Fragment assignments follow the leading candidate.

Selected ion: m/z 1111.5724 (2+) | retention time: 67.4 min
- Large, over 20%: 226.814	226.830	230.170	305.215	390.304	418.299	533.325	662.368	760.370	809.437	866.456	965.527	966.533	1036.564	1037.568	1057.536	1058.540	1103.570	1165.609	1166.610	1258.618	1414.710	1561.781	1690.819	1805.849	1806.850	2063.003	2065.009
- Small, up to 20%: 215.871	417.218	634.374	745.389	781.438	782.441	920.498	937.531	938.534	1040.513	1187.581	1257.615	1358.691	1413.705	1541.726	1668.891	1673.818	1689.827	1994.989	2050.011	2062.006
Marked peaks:
417.218,y4
760.370,y7 +SQQ
1057.536,y10 +PSI
1257.615,y12 +AE
1413.705,y14 +GV
1689.827,y16 +EF
418.299,b1 +[TMTpro]-I
533.325,b2 +D
662.368,b3 +E
809.437,b4 +F
866.456,b5 +G
965.527,b6 +V
1036.564,b7 +A
1165.609,b8 +E
1040.513,y10-NH3
390.304,a1
634.374,a3
781.438,a4
937.531,a6
305.215,cleaved tag
938.534,a6 iso1
1037.568,b7 iso1
1058.540,y10 iso1
1258.618,y12 iso1
Candidate peptides:
- [TMTpro]-IDEFGVAEPSISQQGANR (confidence 99%)
Theoretical neutral mass: 2221.1300 Da; Mass error: +0.1 ppm; Protein: Protein translocase subunit SecD (secD, Q6MKZ2); Observed mass: 2221.130 Da; Residues whose order the peaks leave open: P9-I11, S12-Q14, G15-R18

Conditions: Source organism: Bdellovibrio bacteriovorus HD100. Sample details: strain: HD100 and K-12 MG1655; material: cell pellet; genotype: wild type; medium: Ca/HEPES buffer. The proteins had been digested by trypsin. Mass spectrometer: Orbitrap Fusion Lumos.